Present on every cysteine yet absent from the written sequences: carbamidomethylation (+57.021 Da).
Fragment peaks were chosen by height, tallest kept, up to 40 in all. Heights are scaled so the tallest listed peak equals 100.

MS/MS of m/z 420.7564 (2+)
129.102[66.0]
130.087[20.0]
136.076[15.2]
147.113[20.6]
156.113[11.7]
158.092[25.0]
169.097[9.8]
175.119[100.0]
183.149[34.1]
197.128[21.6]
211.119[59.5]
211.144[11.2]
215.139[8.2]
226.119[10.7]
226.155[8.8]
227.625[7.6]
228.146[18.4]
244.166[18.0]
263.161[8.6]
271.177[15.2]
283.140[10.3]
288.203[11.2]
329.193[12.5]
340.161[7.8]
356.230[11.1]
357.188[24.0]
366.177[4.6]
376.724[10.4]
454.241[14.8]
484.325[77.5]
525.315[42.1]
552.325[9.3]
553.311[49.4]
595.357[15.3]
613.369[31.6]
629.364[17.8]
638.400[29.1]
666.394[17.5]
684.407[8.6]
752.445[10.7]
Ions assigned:
175.119  y1 +R
288.203  y2 +L
484.325  y4 +PV
613.369  y5 +E
228.146  b2 +AR
357.188  b3 +E
454.241  b4 +P
227.625  b4²⁺
553.311  b5 +V
666.394  b6 +L
158.092  y1-NH3
271.177  y2-NH3
595.357  y5-H2O
752.445  y6-NH3
376.724  y6-NH3²⁺
211.119  b2-NH3
340.161  b3-NH3
329.193  a3
525.315  a5
638.400  a6
197.128  int(PV)
Rank 1: AREPVLR, probability 98%
Chemical formula: C36H65N13O10
Calculated monoisotopic mass: 839.4977 Da
Error: +0.6 ppm
Share of listed intensity explained: 66%
Cleavages seen: 5 of 6
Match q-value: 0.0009
Protein: Probable glycine dehydrogenase (decarboxylating) subunit 2 (gcvPB, P62031)
Measured neutral mass: 839.498 Da
Residues whose order the peaks leave open: A1-R2

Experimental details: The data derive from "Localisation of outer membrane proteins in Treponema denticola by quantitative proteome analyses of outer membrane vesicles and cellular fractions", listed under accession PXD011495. Sample source (organism): Treponema denticola ATCC 35405. Sample details: strain: ATCC 35405. Digest: trypsin. Spectra were recorded on Q Exactive using HCD fragmentation.